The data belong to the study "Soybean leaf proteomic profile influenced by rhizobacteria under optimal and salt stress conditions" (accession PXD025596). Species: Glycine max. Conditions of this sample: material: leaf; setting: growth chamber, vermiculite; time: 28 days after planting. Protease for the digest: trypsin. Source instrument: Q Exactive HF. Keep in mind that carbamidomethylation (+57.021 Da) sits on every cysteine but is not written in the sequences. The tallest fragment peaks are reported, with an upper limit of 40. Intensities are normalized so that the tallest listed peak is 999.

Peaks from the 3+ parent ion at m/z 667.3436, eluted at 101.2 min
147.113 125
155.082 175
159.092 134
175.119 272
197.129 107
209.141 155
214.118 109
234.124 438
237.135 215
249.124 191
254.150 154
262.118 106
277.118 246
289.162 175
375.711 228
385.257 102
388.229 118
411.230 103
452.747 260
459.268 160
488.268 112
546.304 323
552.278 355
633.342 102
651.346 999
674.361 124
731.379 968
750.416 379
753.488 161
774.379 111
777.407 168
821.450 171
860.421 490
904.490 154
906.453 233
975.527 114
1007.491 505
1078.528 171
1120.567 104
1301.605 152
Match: HVSIDVVATAFEGQSAVNR
Estimated probability: 0.99
Mods: none
Molecular formula: C86H138N26O29
Precursor error: -1.7 ppm
Explained intensity: 76%
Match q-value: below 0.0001
Order not shown by the fragments: H1-V2, S3-D5
Annotation:
m/z 175.119: y1
m/z 289.162: y2
m/z 388.229: y3
m/z 459.268: y4
m/z 546.304: y5
m/z 674.361: y6
m/z 731.379: y7
m/z 860.421: y8
m/z 1007.491: y9
m/z 1078.528: y10
m/z 237.135: b2
m/z 552.278: b5
m/z 651.346: b6
m/z 750.416: b7
m/z 375.711: b7²⁺
m/z 821.450: b8
m/z 411.230: b8²⁺
m/z 633.342: b6-H2O
m/z 904.490: b9-H2O
m/z 452.747: b9-H2O²⁺
m/z 975.527: b10-H2O
m/z 488.268: b10-H2O²⁺
m/z 209.141: a2
m/z 214.118: internal-VN
m/z 249.124: internal-FE-CO
m/z 277.118: internal-FE